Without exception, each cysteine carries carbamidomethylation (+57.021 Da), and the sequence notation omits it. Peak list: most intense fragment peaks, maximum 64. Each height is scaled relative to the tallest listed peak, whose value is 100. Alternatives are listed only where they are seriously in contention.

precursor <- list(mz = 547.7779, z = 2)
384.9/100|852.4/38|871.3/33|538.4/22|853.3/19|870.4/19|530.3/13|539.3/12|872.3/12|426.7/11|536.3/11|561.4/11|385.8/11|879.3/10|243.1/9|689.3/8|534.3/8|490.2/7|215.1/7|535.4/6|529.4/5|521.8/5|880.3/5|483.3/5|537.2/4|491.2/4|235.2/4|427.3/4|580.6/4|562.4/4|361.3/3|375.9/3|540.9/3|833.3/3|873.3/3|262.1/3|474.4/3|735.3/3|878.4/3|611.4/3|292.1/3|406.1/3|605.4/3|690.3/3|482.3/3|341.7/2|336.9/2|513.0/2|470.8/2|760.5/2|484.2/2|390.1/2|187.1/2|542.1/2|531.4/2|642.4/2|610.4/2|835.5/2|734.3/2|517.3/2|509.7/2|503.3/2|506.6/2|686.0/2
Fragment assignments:
262.1	y2
361.3	y3
490.2	y4
561.4	y5
689.3	y6
852.4	y7
426.7	y7^2
243.1	b2
534.3	b4
734.3	b6
833.3	b7
215.1	a2
562.4	y5 M+1
690.3	y6 M+1
853.3	y7 M+1
Leading candidate: LEYQAEVSR (0.99)
Mods: none; Monoisotopic mass: 1093.5404 Da; Precursor error: +0.8 ppm; Intensity explained: 28%; Observed mass: 1093.541 Da; Order taken from the database: L1-E2, S8-R9

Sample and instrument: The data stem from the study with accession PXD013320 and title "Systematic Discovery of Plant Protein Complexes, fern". Organism(s): Ceratopteris richardii. Sample conditions: run type: fraction series; material: frond extract; extract: native extract, size exclusion chromatography. The protease here was trypsin. Run on Orbitrap Fusion. Fragment masses are of low resolution, good to about 0.5 m/z.